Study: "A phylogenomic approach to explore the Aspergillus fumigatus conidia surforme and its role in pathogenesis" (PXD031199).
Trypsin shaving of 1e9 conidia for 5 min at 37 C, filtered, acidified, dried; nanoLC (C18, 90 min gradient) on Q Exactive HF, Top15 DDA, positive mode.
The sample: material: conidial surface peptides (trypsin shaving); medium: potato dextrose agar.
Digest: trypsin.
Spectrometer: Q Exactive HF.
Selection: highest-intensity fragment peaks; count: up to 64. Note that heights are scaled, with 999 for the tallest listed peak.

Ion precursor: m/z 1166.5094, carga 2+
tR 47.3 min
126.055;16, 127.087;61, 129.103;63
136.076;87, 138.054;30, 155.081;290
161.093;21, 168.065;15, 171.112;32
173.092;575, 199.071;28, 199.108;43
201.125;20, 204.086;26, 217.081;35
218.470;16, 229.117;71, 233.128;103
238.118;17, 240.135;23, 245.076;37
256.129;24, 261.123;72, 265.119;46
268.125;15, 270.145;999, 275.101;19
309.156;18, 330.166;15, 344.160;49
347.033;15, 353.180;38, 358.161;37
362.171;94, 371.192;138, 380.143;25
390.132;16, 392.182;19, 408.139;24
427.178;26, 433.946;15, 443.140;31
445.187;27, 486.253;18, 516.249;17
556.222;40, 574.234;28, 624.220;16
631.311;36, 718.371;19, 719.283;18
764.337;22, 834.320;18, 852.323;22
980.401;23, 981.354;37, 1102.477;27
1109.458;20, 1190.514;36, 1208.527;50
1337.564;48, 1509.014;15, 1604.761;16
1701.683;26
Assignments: {"173.092": "y2", "270.145": "y3", "371.192": "y4", "631.311": "y6", "229.117": "b2", "358.161": "b3", "445.187": "b4", "574.234": "b5", "852.323": "b7", "981.354": "b8", "1109.458": "b9", "1208.527": "b10", "1337.564": "b11", "1701.683": "b14", "155.081": "y2-H2O", "353.180": "y4-H2O", "516.249": "y5-H2O", "427.178": "b4-H2O", "556.222": "b5-H2O", "719.283": "b6-H2O", "834.320": "b7-H2O", "1190.514": "b10-H2O", "201.125": "a2", "330.166": "a3", "171.112": "internal-TP-CO", "199.071": "internal-ES-H2O", "199.108": "internal-TP", "217.081": "internal-ES", "233.128": "internal-PY-CO", "238.118": "internal-TPG-H2O", "245.076": "internal-DE", "256.129": "internal-TPG", "261.123": "internal-PY", "265.119": "internal-YT", "344.160": "internal-PYT-H2O", "362.171": "internal-PYT", "380.143": "internal-SEY", "392.182": "internal-VEY", "408.139": "internal-EYD", "486.253": "internal-EKVE", "136.076": "imm. Y"}
Likeliest peptide: LDESEYDEKVEYSNPYTPGP - very strong
Modifications: none
Formula: C103H146N22O40
Error: -1.0 ppm
Share of listed intensity explained: 86%
From protein: Conidial surface nicotinamide adenine dinucleotide glycohydrolase nadA (nadA, Q4WL81)
Residues: 213-232
Precursor neutral mass: 2331.004 Da
Cleavage: one end was not made by the enzyme
Residues the ladder does not order: L1-D2, Y6-D7, Y12-N14, P15-Y16, G19-P20